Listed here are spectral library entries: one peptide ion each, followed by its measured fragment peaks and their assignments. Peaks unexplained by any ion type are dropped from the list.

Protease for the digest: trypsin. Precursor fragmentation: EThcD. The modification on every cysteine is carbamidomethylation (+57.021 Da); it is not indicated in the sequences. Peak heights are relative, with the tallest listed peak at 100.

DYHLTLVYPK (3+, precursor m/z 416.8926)
244.165 (21) y2
251.102 (11) a2
253.652 (24) y4++
310.194 (11) y5++
315.648 (21) b5++
363.184 (19) b6-H2O++
372.189 (17) b6++
391.210 (34) z3
407.229 (100) y3
410.889 (26) precursor-H2O+++
421.724 (27) b7++
433.183 (82) c3
485.789 (11) y8++
490.278 (10) z4
506.297 (82) y4
546.267 (21) c4
630.288 (38) b5
647.314 (35) c5
704.410 (23) z6
725.361 (12) b6-H2O
743.371 (38) b6
760.398 (10) c6
817.494 (85) z7
859.466 (35) c7
954.551 (15) z8
1119.583 (10) c9
Est. probability: 99%

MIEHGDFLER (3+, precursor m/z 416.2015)
217.136 (39) a2
245.131 (38) b2
391.200 (37) c3
501.734 (54) y8++
528.258 (26) c4
548.294 (65) z4
550.242 (34) b5-H2O
558.276 (54) y9++
585.281 (83) c5
663.319 (29) z5
700.307 (41) c6
720.349 (24) z6
857.401 (94) z7
960.458 (21) c8
986.442 (30) z8
1089.500 (100) c9
Est. probability: 99%